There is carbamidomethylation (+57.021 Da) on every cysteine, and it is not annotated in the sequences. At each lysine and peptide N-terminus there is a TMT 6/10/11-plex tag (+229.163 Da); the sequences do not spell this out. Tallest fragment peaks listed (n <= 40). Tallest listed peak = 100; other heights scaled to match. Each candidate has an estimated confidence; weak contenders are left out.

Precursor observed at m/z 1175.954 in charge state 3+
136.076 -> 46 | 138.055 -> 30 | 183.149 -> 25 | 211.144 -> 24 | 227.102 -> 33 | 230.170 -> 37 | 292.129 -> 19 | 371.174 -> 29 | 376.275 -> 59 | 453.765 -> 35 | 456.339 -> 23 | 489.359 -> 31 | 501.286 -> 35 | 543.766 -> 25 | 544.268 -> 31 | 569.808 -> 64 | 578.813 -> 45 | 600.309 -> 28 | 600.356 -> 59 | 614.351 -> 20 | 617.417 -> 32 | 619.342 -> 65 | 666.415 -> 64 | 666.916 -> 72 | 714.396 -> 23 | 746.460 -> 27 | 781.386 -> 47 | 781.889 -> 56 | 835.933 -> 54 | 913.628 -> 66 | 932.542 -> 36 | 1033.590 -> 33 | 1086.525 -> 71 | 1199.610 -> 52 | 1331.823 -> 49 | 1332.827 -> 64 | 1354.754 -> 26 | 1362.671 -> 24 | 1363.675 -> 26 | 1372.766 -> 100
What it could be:
* LLPDHTYSVVSGGDPLCIPELTWEQLK, probability 90%
Formula: C155[13C]8H255N35[15N]2O47S | Calculated monoisotopic mass: 3524.8631 Da | Share of listed intensity explained: 49% | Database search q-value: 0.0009 | Protein's organism: Mus musculus | Neutral mass: 3524.840 Da | Residues whose order the peaks leave open: L1-L2, P3-T6, Y7-S8, S11-D14, P15-I18, P19-L21
Fragment matches:
y1: 376.275
y2: 489.359
y3: 617.417
y4: 746.460
y5: 932.542
y6: 1033.590
y9: 1372.766
b2: 456.339
b6 2+: 453.765
b8 2+: 578.813
b10: 1354.754
b14 2+: 835.933
b8-H2O 2+: 569.808
b9-H2O 2+: 619.342
int(LP-CO): 183.149
int(LP): 211.144
int(PE): 227.102
int(PLC): 371.174
Imm-Y: 136.076
intact tag: 230.170

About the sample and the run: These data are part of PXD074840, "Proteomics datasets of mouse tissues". The sample originates from Mus musculus. Experimental condition: strain: C57BL/6N; sex: male and female mixed in TMT set. Proteolysis: trypsin. MS/MS on Orbitrap Exploris 240, fragmentation by HCD.